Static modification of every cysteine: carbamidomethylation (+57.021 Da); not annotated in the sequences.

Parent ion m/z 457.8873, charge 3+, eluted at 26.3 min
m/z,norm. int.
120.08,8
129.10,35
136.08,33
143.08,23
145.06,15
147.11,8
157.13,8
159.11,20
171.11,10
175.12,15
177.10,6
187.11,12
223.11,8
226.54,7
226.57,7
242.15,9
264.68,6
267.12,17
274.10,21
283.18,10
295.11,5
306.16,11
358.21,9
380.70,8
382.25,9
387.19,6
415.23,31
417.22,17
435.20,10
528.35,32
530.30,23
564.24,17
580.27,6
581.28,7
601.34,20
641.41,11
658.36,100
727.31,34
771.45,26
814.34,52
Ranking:
* MYMEM(+15.99)AAPGKVK (50%)
* MYM(+15.99)EMAAPGKVK (40%)
The site of the modification is ambiguous.
Annotated peaks for the leading candidate: 129.10 y1-H2O; 136.08 Imm-Y; 147.11 y1; 264.68 y5++; 267.12 a2; 295.11 b2; 528.35 y5
Likely also present: VSYEEMR (2+, m/z 457.21): 175.12 y1; 187.11 b2; 306.16 y2; 435.20 y3; 564.24 y4; 727.31 y5; 814.34 y6

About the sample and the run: The biological source of the sample is Fervidobacterium pennivorans DSM 9078. Recorded for this sample: strain: DSM 9078; genome: CP003260. Proteolysis was carried out with trypsin. Instrument = Orbitrap Exploris 480.